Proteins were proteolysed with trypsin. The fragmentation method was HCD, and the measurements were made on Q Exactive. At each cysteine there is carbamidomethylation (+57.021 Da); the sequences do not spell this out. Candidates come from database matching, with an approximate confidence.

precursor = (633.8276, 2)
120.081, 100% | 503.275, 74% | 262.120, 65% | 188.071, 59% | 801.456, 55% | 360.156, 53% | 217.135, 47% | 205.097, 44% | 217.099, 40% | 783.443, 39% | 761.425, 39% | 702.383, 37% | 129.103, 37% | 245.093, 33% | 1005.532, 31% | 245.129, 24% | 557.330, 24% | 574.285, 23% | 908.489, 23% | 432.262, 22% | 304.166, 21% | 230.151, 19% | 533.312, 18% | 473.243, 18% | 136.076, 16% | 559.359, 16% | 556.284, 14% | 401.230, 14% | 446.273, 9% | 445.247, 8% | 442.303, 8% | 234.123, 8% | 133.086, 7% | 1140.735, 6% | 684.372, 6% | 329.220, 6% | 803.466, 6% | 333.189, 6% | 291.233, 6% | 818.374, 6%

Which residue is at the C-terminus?
W, that is, tryptophan.

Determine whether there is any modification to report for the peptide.
No modifications to list.

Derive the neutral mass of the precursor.
That works out to 1265.641 Da: (m/z − 1.00728) × 2.

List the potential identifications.
1. FNPFDLTKVW (very high)

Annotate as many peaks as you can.
120.081 (imm F) | 205.097 (y1) | 217.135 (internal PF-28) | 230.151 (internal TK) | 234.123 (a2) | 245.093 (b2-17) | 245.129 (internal PF) | 262.120 (b2) | 304.166 (y2) | 329.220 (internal TKV) | 360.156 (internal PFD) | 432.262 (y3) | 442.303 (internal LTKV) | 473.243 (b8-18^2) | 503.275 (y8^2) | 533.312 (y4) | 574.285 (internal PFDLT) | 702.383 (internal PFDLTK) | 761.425 (y6) | 818.374 (b7-17) | 908.489 (y7)

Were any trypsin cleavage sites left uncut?
missed=1; after K8.

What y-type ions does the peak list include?
y1, y2, y3, y4, y6, y7 and y8.

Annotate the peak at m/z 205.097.
Ion y1 is the peak at m/z 205.097: the last residue (W), charge 1+.